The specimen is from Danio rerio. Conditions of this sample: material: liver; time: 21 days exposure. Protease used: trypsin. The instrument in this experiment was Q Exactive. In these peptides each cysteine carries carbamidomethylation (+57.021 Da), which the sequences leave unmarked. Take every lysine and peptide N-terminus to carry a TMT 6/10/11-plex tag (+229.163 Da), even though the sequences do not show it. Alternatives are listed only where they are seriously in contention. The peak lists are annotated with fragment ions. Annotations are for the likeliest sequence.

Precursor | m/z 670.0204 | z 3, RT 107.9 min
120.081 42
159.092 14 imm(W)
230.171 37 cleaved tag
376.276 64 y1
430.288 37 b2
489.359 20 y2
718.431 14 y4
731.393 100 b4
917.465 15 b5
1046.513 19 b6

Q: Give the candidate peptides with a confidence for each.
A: TVWDWELMNDIK, probability 99%

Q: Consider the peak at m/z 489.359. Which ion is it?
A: At m/z 489.359: y2, corresponding to the last 2 residues (IK), charge 1+.